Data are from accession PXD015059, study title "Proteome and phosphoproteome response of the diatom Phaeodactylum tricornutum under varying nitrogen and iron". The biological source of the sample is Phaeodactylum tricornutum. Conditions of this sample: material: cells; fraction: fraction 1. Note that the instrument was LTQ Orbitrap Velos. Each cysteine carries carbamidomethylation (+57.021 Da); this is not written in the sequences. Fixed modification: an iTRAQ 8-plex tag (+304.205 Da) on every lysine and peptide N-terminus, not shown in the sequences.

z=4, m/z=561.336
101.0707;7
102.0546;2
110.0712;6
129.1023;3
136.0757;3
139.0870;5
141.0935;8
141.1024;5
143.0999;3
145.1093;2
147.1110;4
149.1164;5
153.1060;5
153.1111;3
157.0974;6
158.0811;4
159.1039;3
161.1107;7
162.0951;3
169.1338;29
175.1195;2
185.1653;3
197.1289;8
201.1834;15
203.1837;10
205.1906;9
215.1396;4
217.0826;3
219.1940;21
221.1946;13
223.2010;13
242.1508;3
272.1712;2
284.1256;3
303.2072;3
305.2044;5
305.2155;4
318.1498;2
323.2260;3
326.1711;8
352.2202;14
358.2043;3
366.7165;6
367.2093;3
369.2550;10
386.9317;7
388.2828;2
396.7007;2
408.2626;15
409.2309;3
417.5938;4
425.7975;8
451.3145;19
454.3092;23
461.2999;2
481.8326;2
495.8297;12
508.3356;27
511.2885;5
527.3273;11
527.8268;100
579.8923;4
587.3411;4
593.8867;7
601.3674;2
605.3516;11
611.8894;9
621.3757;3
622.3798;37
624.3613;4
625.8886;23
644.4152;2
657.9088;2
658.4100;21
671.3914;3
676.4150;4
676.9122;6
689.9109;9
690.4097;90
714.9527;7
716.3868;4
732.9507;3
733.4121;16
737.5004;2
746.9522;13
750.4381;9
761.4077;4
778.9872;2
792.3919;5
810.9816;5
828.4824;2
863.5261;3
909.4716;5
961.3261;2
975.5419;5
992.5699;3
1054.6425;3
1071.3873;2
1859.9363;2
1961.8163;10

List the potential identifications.
KLGM[+15.9949]PVEIQNGK [very high]

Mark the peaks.
- 101.0707: immonium Q
- 102.0546: immonium E
- 169.1338: internal-PV-CO
- 197.1289: internal-PV
- 242.1508: internal-IQ
- 305.2155: tag ion
- 318.1498: internal-LGM[+15.9949]
- 326.1711: internal-PVE
- 367.2093: y4-NH3(2+)
- 369.2550: b1(2+)
- 425.7975: b2(2+)
- 451.3145: y1
- 454.3092: b3(2+)
- 508.3356: y2
- 527.8268: b4(2+)
- 605.3516: y3-NH3
- 622.3798: y3
- 625.8886: b6(2+)
- 690.4097: b7(2+)
- 733.4121: y4-NH3
- 737.5004: b1
- 746.9522: b8(2+)
- 750.4381: y4
- 810.9816: b9(2+)
- 863.5261: y5
- 975.5419: y6-NH3
- 992.5699: y6
- 1054.6425: b4

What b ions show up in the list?
b1, b2, b3, b4, b6, b7, b8 and b9.

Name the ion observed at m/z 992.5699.
m/z 992.5699, ion y6, the last 6 residues (EIQNGK), charge 1+.